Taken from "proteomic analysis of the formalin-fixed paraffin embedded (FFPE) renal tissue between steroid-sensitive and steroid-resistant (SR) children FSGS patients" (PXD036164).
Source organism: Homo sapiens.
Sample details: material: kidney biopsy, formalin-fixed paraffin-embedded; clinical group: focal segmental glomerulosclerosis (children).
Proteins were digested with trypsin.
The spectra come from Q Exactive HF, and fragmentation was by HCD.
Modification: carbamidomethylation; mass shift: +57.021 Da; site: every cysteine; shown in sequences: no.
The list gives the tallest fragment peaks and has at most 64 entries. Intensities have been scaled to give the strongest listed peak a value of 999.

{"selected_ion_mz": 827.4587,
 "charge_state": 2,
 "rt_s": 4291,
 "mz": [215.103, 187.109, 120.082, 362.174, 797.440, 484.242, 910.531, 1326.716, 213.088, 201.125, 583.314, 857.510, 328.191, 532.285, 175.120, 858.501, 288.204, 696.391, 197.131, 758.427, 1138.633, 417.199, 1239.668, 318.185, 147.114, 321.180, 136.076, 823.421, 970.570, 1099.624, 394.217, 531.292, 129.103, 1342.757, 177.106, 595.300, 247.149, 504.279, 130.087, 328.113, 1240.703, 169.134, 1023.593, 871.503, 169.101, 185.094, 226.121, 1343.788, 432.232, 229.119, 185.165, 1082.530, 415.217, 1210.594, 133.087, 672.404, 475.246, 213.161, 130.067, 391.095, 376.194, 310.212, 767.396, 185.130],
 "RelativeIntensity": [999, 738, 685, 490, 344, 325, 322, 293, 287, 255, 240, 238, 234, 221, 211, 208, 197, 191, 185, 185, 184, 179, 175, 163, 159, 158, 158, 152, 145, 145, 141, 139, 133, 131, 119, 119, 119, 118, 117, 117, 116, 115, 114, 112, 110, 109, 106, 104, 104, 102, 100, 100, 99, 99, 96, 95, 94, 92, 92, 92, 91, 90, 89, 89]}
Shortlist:
1. DVLSTDILTLVYSSK	near certain
Elemental formula: C74H124N16O26 | Matched intensity: 43% | Cleavages seen: 12 of 14 | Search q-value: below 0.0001 | Protein match: Unconventional myosin-VIIb (MYO7B, Q6PIF6) | Protein positions: 571-585 | Precursor neutral mass: 1652.903 Da | Order taken from the database: D1-V2
Marked peaks: 147.114 y1; 321.180 y3; 484.242 y4; 583.314 y5; 696.391 y6; 797.440 y7; 910.531 y8; 1023.593 y9; 1138.633 y10; 1239.668 y11; 1326.716 y12; 215.103 b2; 328.191 b3; 415.217 b4; 129.103 y1-H2O; 130.087 y1-NH3; 187.109 a2; 417.199 int. LSTD; 136.076 immonium Y